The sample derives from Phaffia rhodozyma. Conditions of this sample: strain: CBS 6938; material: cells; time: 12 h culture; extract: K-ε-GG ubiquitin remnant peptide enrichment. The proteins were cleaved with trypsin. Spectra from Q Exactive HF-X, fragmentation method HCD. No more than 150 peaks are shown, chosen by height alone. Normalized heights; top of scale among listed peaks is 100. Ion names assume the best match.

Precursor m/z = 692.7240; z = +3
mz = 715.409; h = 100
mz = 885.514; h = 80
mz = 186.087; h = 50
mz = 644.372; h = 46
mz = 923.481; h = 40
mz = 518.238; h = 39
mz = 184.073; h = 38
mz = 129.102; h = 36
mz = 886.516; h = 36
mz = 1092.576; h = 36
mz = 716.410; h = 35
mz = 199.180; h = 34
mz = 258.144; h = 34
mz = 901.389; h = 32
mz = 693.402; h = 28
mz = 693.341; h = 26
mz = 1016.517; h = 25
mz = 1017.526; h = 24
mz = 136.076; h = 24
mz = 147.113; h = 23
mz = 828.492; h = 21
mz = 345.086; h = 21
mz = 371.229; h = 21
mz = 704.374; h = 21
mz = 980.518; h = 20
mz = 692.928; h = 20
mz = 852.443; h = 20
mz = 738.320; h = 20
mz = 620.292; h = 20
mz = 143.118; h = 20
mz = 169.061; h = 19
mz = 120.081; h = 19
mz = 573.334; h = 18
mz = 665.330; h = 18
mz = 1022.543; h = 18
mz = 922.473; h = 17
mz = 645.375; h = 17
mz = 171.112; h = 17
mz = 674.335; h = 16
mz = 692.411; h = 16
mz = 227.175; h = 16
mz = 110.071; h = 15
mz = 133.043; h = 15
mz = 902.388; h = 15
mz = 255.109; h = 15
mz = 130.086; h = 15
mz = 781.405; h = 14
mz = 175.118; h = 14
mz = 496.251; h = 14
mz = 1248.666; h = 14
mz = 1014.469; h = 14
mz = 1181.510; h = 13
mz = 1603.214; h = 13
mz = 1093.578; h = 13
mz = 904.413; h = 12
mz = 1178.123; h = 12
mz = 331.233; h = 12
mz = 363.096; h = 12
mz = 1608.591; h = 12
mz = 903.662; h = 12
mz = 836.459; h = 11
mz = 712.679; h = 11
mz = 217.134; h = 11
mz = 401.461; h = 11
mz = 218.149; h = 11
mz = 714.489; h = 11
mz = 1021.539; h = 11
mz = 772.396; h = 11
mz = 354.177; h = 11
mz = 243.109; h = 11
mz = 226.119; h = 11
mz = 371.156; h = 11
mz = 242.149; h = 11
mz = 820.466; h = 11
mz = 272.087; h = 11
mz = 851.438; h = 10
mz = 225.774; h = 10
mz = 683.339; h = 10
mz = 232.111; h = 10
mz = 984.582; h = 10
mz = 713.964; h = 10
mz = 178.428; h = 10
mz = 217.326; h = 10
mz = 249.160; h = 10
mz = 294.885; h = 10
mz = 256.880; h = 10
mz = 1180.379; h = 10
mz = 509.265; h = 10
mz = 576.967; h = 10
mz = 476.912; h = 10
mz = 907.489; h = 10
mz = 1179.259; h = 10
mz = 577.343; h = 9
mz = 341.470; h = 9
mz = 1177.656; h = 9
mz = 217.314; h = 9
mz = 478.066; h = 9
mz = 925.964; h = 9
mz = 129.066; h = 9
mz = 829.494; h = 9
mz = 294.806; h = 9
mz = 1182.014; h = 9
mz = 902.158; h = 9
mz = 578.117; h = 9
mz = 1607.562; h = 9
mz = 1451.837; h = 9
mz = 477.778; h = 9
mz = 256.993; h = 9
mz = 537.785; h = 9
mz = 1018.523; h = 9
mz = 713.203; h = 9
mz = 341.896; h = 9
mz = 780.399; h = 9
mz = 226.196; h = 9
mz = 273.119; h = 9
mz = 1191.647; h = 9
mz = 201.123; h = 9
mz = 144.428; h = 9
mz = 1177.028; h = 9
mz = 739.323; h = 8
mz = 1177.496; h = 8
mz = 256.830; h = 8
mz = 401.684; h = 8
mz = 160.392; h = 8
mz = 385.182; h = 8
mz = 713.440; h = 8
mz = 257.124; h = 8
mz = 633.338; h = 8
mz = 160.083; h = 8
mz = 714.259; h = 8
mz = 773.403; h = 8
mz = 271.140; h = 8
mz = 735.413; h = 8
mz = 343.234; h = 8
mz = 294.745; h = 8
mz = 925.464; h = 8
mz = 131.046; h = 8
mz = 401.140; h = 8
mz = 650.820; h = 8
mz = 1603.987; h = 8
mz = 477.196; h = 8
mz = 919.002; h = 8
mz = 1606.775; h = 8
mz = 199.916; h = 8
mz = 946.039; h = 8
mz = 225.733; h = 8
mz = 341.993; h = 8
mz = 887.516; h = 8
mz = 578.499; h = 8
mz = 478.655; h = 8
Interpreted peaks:
y1 +K: 147.113
y2 +A: 218.149
y3 +L: 331.233
y5 +NQ: 573.334
y6 +A: 644.372
y7 +A: 715.409
y8 +I: 828.492
y9 +G: 885.514
y10 +V: 984.582
y20²⁺: 946.039
b2 +GQ: 186.087
b3 +S: 273.119
b7: 735.413
b8 +T: 836.459
b11 +GAG: 1021.539
b12 +A: 1092.576
b13 +V: 1191.647
b14 +G: 1248.666
y1-H2O: 129.102
y1-NH3: 130.086
y2-NH3: 201.123
b2-NH3: 169.061
b3-H2O: 255.109
b4-H2O: 354.177
b12-H2O²⁺: 537.785
internal GIA: 242.149
internal AAN: 257.124
internal AANQ: 385.182
imm H: 110.071
y6+i: 645.375
y7+i: 716.410
y8+i: 829.494
y9+i: 886.516
y9+2i: 887.516
b12+i: 1093.578
Sequence: GQSVLIHTGAGAVGIAANQLAK
Estimated confidence: very strong, 99%
PTMs: none
Molecular formula: C90H154N28O28
Backbone bonds with an ion: 14 of 21
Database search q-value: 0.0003
Protein: Quinone oxidoreductase (A0A0F7STW2)
Organism: Phaffia rhodozyma
Precursor neutral mass: 2075.150 Da
Likely interfering peptide: SGLLLYGYPGC(cam)GK, charge 2, m/z 692.85; its peaks: b3 258.144, b4 371.229, y5 518.238, y7 738.320, y8 901.389, y9 1014.469